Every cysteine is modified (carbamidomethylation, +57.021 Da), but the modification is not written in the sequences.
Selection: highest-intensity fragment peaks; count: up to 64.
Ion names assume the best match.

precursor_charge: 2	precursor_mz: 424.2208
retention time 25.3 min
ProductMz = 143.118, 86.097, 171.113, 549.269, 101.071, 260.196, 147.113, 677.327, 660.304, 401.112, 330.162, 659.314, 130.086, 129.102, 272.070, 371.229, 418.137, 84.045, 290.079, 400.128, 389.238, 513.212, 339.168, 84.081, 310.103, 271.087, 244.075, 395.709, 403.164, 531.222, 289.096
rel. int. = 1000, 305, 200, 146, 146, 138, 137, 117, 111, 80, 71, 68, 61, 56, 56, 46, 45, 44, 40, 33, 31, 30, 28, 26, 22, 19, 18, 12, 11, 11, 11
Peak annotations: 147.113 (y(1)), 260.196 (y(2)), 389.238 (y(3)), 549.269 (y(4)), 677.327 (y(5)), 339.168 (y(5)++), 395.709 (y(6)++), 171.113 (b(2)), 129.102 (y(1)-H2O), 130.086 (y(1)-NH3), 371.229 (y(3)-H2O), 659.314 (y(5)-H2O), 660.304 (y(5)-NH3), 330.162 (y(5)-H2O++), 143.118 (a(2)), 272.070 (int(CE-H2O)), 289.096 (int(QC)), 290.079 (int(CE)), 400.128 (int(QCE-H2O)), 403.164 (int(CEL)), 418.137 (int(QCE)), 531.222 (int(LQCE)), 84.045 (immonium E-H2O), 84.081 (immonium K-NH3), 86.097 (immonium L/I), 101.071 (immonium Q)
Best hit: GLQCELK
How sure: confident
Elemental formula: C35H62N10O12S | Matched intensity: 95% | Backbone bonds with an ion: 6 of 6 | Organism: Nasonia vitripennis

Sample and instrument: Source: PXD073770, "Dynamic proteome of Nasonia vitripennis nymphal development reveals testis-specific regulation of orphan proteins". Sample species: Nasonia vitripennis. Proteins were digested with trypsin. Acquisition was done on Q Exactive HF.